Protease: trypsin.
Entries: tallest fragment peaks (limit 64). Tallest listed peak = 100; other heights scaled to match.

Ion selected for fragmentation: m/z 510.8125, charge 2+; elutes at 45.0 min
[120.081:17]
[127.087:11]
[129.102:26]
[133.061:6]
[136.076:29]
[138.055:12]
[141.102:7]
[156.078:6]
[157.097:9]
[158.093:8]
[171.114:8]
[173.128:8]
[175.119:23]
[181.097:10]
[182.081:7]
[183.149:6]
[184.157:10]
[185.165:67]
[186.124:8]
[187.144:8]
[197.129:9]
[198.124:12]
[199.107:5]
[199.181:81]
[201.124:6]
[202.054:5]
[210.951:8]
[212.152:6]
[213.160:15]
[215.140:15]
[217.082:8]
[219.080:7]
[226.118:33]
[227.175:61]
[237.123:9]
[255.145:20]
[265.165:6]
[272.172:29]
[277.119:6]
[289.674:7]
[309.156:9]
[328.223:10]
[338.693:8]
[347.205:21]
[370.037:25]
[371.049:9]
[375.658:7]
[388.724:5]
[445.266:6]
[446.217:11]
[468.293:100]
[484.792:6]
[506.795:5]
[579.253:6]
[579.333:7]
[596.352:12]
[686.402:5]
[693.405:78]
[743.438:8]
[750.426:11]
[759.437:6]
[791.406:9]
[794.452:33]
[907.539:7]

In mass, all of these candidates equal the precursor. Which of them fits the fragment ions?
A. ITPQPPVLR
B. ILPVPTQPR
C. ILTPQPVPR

C

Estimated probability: 99%
Ions assigned:
y1-NH3	158.093
int. TP-CO	171.114
y1	175.119
int. TP-H2O	181.097
int. LT-CO	187.144
int. PV	197.129
int. PQ-CO	198.124
int. TP	199.107
a2	199.181
int. LT	215.140
int. PQ	226.118
b2	227.175
y2-NH3	255.145
y2	272.172
b3	328.223
y6-NH3^2+	338.693
y6^2+	347.205
y7-H2O^2+	388.724
y8-H2O^2+	445.266
y4	468.293
y5	596.352
y6	693.405
y7	794.452
y8	907.539